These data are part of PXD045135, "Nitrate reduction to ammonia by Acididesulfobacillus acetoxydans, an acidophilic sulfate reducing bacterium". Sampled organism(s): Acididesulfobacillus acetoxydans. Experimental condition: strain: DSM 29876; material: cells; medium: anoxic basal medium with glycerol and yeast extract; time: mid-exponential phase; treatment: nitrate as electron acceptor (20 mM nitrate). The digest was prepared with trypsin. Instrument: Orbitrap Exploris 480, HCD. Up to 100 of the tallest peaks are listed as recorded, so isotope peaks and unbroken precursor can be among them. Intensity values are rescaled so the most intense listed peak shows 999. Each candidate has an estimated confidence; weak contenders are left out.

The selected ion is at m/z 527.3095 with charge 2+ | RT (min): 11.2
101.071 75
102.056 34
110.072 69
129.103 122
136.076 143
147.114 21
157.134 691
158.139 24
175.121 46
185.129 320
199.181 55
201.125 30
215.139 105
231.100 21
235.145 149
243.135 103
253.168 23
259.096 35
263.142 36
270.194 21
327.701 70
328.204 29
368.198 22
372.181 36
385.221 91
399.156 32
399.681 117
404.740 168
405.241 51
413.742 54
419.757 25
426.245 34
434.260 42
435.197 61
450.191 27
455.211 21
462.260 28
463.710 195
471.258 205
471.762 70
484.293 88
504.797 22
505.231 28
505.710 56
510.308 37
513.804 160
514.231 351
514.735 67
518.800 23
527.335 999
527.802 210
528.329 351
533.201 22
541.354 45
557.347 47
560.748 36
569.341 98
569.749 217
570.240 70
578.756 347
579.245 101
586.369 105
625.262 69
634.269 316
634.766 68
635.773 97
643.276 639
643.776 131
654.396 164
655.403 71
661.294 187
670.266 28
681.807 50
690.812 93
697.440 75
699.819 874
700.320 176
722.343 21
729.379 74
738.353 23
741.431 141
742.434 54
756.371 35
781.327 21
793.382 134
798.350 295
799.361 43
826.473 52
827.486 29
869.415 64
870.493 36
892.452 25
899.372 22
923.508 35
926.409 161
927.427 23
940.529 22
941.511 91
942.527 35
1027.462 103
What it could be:
#1 IAQSPPVSVR (confidence 0.99)
Modified residues: none | Molecular formula: C46H80N14O14 | Precursor mass error: +6.3 ppm | Intensity explained: 16% | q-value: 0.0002 | Protein match: 3-hydroxypropionyl-coenzyme A dehydratase (DEACI_1884, A0A8S0WY10) | Residues whose order the peaks leave open: P6-V9
Fragment annotation:
y(1)	175.121
y(5)	557.347
y(6)	654.396
y(6)^2	327.701
y(7)	741.431
y(9)	940.529
b(2)	185.129
y(8)-18^2	426.245
y(9)-17	923.508
y(9)-17^2	462.260
a(2)	157.134
precursor-17^2	518.800
Imm-Q	101.071
a(2) M+1	158.139
y(6)^2 M+1	328.204
y(6) M+1	655.403
y(7) M+1	742.434